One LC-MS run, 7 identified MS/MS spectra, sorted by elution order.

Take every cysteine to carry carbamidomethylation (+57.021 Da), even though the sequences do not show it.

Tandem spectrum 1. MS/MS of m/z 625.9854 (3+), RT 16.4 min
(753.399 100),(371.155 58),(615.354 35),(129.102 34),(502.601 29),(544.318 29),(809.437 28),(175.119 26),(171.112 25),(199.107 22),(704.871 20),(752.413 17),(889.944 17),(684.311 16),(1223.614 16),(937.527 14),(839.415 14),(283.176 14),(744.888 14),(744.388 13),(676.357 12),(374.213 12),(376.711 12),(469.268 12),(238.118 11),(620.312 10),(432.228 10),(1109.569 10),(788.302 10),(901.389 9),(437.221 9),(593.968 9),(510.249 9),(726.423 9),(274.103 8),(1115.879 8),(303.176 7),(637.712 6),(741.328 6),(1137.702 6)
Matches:
1. PTGDPGKNGDKGHAGLAGAR: 0.99
Backbone bonds with an ion: 15 of 19
Protein match: Collagen alpha-2(I) chain (COL1A2, P08123)
Observed mass: 1874.934 Da
Identified fragments: 175.119 [y1+] | 303.176 [y3+] | 374.213 [y4+] | 544.318 [y6+] | 615.354 [y7+] | 752.413 [y8+] | 376.711 [y8++] | 809.437 [y9+] | 937.527 [y10+] | 469.268 [y10++] | 1109.569 [y12+] | 1223.614 [y13+] | 676.357 [y14++] | 704.871 [y15++] | 753.399 [y16++] | 839.415 [y18++] | 889.944 [y19++] | 199.107 [b2+] | 371.155 [b4+] | 744.388 [y16-H2O++] | 744.888 [y16-NH3++] | 238.118 [b3-H2O+] | 171.112 [a2+] | 620.312 [p-NH3+++] | 274.103 [int. TGD] | 283.176 [int. PGK]

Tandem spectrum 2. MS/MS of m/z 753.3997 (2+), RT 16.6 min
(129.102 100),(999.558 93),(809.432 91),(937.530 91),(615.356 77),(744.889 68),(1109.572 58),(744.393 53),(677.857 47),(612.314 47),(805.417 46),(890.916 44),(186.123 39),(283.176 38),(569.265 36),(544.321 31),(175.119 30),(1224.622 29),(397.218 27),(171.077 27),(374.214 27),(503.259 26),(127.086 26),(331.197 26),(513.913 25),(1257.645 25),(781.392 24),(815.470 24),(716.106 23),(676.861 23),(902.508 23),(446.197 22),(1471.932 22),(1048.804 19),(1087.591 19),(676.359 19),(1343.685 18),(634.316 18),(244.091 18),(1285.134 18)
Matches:
1. PGKNGDKGHAGLAGAR: 0.99
Backbone bonds with an ion: 9 of 15
Protein match: Collagen alpha-2(I) chain (COL1A2, P08123)
Observed mass: 1504.785 Da
Identified fragments: 175.119 [y1+] | 374.214 [y4+] | 544.321 [y6+] | 615.356 [y7+] | 809.432 [y9+] | 937.530 [y10+] | 1109.572 [y12+] | 612.314 [y13++] | 676.359 [y14++] | 283.176 [b3+] | 397.218 [b4+] | 569.265 [b6+] | 127.086 [a2+] | 744.393 [p-H2O++] | 744.889 [p-NH3++] | 186.123 [int. GK] | 676.861 [y14++ isotope]

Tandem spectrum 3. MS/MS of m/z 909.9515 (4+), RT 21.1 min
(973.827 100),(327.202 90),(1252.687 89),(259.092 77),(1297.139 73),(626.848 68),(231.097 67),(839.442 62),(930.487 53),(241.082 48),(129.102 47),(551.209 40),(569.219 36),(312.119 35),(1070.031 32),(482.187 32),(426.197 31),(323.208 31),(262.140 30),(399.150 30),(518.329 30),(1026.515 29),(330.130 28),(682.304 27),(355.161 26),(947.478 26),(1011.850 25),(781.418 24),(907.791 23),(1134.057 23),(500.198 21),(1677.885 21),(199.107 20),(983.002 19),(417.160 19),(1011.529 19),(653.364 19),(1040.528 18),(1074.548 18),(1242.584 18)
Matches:
1. EEASTSLPTKPTQGASSASEPQEAPPKPAEDKKKD: 0.99
Backbone bonds with an ion: 18 of 34
Protein match: Putative lipid scramblase CLPTM1 (CLPTM1, O96005)
Observed mass: 3635.777 Da
Identified fragments: 262.140 [y2+] | 518.329 [y4+] | 930.487 [y8+] | 1252.687 [y11+] | 626.848 [y11++] | 1677.885 [y15+] | 839.442 [y15++] | 947.478 [y17++] | 983.002 [y18++] | 1026.515 [y19++] | 1070.031 [y20++] | 1134.057 [y22++] | 1297.139 [y25++] | 907.791 [y26+++] | 973.827 [y28+++] | 1011.529 [y29+++] | 1040.528 [y30+++] | 259.092 [b2+] | 330.130 [b3+] | 417.160 [b4+] | 653.364 [y12-H2O++] | 241.082 [b2-H2O+] | 312.119 [b3-H2O+] | 399.150 [b4-H2O+] | 500.198 [b5-H2O+] | 231.097 [a2+] | 199.107 [int. PT] | 323.208 [int. PPK] | 327.202 [int. PTK] | 355.161 [int. EPQ] | 426.197 [int. PQEA]

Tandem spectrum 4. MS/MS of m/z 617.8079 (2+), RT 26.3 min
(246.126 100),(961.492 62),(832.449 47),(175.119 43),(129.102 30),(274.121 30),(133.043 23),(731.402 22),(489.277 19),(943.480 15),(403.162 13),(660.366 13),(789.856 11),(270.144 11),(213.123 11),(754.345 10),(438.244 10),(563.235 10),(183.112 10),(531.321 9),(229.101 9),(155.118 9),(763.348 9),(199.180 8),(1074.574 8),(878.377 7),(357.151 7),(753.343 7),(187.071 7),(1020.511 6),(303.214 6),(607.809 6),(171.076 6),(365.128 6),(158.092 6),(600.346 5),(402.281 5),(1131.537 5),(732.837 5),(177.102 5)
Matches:
1. CLETAEEVKR: 0.99
Backbone bonds with an ion: 9 of 9
Protein match: Myosin-9 (MYH9, P35579)
Observed mass: 1233.601 Da
Identified fragments: 175.119 [y1+] | 303.214 [y2+] | 402.281 [y3+] | 531.321 [y4+] | 660.366 [y5+] | 731.402 [y6+] | 832.449 [y7+] | 961.492 [y8+] | 1074.574 [y9+] | 274.121 [b2+] | 403.162 [b3+] | 158.092 [y1-NH3+] | 943.480 [y8-H2O+] | 133.043 [a1+] | 246.126 [a2+]

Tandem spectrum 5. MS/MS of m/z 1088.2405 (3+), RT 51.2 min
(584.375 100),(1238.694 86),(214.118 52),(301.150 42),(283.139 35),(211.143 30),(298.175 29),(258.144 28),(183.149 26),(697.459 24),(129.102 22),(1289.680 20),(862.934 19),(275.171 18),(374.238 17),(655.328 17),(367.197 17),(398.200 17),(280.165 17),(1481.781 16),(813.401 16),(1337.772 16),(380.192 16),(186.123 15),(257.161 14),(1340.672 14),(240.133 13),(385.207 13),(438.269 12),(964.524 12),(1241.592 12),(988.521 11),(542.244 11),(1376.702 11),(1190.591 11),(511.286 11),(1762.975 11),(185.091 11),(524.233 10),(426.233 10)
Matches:
1. [+43.0058]-GLSPLSSPSDTKAESPAEKVPEESVLPLVQK: 0.90
Backbone bonds with an ion: 12 of 30
Protein match: Apoptotic chromatin condensation inducer in the nucleus (ACIN1, Q9UKV3)
Observed mass: 3261.700 Da
Identified fragments: 275.171 [y2+] | 374.238 [y3+] | 584.375 [y5+] | 697.459 [y6+] | 1238.694 [y11+] | 1337.772 [y12+] | 1762.975 [y16+] | 1289.680 [y24++] | 1376.702 [y26++] | 1481.781 [y28++] | 214.118 [b2+] | 301.150 [b3+] | 398.200 [b4+] | 511.286 [b5+] | 129.102 [y1-H2O+] | 257.161 [y2-H2O+] | 258.144 [y2-NH3+] | 283.139 [b3-H2O+] | 380.192 [b4-H2O+] | 186.123 [a2+] | 183.149 [int. PL-CO] | 185.091 [int. SP] | 211.143 [int. PL] | 280.165 [int. LSP-H2O] | 298.175 [int. LSP] | 385.207 [int. SPLS] | 426.233 [int. PAEK] | 438.269 [int. PLVQ] | 542.244 [int. PEESV] | 655.328 [int. PEESVL]

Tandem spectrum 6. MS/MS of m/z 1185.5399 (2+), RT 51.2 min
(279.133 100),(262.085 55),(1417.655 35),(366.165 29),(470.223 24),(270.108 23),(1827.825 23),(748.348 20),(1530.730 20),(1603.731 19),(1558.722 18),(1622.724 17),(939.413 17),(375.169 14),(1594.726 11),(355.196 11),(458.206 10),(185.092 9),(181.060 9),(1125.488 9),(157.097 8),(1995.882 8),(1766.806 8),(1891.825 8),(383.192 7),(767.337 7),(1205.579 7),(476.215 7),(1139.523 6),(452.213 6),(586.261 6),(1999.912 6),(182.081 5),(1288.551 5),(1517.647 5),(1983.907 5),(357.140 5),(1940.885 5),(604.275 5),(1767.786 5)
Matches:
1. NM[+15.9949]ITQYWPDRETAPGDISPY: 0.99
Backbone bonds with an ion: 12 of 19
Protein match: Importin-7 (IPO7, O95373)
Observed mass: 2369.065 Da
Identified fragments: 182.081 [y1+] | 279.133 [y2+] | 366.165 [y3+] | 748.348 [y7+] | 1205.579 [y11+] | 1417.655 [y13+] | 1603.731 [y14+] | 1766.806 [y15+] | 262.085 [b2+] | 375.169 [b3+] | 476.215 [b4+] | 604.275 [b5+] | 767.337 [b6+] | 1622.724 [b13+] | 1891.825 [b16+] | 939.413 [y16-NH3++] | 458.206 [b4-H2O+] | 586.261 [b5-H2O+] | 1558.722 [b13-CH4SO+] | 1827.825 [b16-CH4SO+] | 1594.726 [a13+] | 157.097 [int. SP-CO] | 185.092 [int. SP] | 270.108 [int. PGD] | 383.192 [int. PGDI] | 470.223 [int. PGDIS]

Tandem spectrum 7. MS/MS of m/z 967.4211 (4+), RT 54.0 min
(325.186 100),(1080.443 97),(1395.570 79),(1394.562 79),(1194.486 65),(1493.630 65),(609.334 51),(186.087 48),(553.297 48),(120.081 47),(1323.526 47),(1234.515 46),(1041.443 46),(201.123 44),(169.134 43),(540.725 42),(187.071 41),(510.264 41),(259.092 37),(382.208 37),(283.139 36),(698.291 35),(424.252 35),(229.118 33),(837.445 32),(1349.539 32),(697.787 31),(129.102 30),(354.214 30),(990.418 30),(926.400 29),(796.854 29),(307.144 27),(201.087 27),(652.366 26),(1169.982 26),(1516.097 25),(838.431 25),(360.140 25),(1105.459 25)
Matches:
1. ANPVQVEVGEFDDGAEETEEEVVAENPCQNHHCK: 0.90
Backbone bonds with an ion: 16 of 33
Protein match: SPARC (SPARC, P09486)
Observed mass: 3865.655 Da
Identified fragments: 307.144 [y2+] | 1080.443 [y8+] | 540.725 [y8++] | 1194.486 [y9+] | 1323.526 [y10+] | 1394.562 [y11+] | 697.787 [y11++] | 1493.630 [y12+] | 796.854 [y13++] | 990.418 [y16++] | 1105.459 [y18++] | 1169.982 [y19++] | 186.087 [b2+] | 283.139 [b3+] | 382.208 [b4+] | 510.264 [b5+] | 609.334 [b6+] | 837.445 [b8+] | 129.102 [y1-H2O+] | 354.214 [a4+] | 187.071 [int. GE] | 201.087 [int. AE] | 201.123 [int. VE-CO] | 229.118 [int. VE] | 259.092 [int. EE] | 325.186 [int. PVQ] | 360.140 [int. EET] | 424.252 [int. PVQV] | 553.297 [int. PVQVE] | 652.366 [int. PVQVEV] | 120.081 [F immonium] | 698.291 [y11++ isotope] | 1395.570 [y11+ isotope]

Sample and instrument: Material from Homo sapiens was analysed. Experimental condition: clinical group: histologically normal; time: fetal; material: testis; extract: basic reversed-phase peptide fractionation; method: basic reversed-phase fractionation, LTQ Orbitrap Elite; fraction: 07. Method used for fragmentation: HCD.